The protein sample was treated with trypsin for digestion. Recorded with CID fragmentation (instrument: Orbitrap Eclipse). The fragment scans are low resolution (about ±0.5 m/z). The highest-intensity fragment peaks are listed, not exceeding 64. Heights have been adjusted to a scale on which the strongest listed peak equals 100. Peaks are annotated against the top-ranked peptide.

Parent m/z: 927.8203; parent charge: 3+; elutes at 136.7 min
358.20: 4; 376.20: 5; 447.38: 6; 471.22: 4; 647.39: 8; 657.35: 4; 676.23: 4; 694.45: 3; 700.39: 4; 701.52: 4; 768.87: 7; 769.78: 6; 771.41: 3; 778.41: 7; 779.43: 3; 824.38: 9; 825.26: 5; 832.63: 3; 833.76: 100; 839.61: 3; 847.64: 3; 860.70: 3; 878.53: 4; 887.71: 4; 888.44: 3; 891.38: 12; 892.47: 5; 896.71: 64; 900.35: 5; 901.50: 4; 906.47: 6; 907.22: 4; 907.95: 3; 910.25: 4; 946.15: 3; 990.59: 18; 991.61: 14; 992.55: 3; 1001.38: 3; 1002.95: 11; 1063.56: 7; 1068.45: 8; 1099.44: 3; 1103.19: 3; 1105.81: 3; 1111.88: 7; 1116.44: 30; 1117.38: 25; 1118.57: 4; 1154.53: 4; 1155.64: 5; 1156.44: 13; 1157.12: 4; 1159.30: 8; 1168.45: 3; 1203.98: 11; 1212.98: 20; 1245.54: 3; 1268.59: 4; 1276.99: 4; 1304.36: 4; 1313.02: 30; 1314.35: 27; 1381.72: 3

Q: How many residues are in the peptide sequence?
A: A total of 20 residues.

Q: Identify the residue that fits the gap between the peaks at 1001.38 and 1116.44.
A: Peak-to-peak difference 115.06; matches aspartate (D), residue mass 115.03.

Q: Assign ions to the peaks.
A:
| m/z | ion |
|---|---|
| 376.20 | y1 |
| 447.38 | y2 |
| 647.39 | y4 |
| 778.41 | y5 |
| 990.59 | y7 |
| 768.87 | y11^2 |
| 833.76 | y12^2 |
| 1156.44 | y18^2 |
| 1212.98 | y19^2 |
| 471.22 | b2 |
| 657.35 | b4 |
| 771.41 | b5 |
| 900.35 | b6 |
| 1001.38 | b7 |
| 1116.44 | b8 |
| 1245.54 | b9 |
| 701.52 | b10^2 |
| 896.71 | b13^2 |
| 946.15 | b14^2 |
| 1002.95 | b15^2 |
| 1068.45 | b16^2 |
| 824.38 | y12-H2O^2 |
| 1099.44 | b8-NH3 |
| 891.38 | y6 or y13^2 |
| 779.43 | y5 M+1 |
| 901.50 | b6 M+1 |
| 991.61 | y7 M+1 |
| 1117.38 | b8 M+1 |

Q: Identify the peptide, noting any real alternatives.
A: (tmt)-QIGENETDERFQDVLMSLAK(tmt)
P(correct): 99%

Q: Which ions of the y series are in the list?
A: y1, y2, y4, y5, y7, y11, y12, y18 and y19.

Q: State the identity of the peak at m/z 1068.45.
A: m/z 1068.45, ion b16^2, the first 16 residues (QIGENETDERFQDVLM), charge 2+.

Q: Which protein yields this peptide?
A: Talin-2 (Tln2, Q71LX4), residues 658 to 677.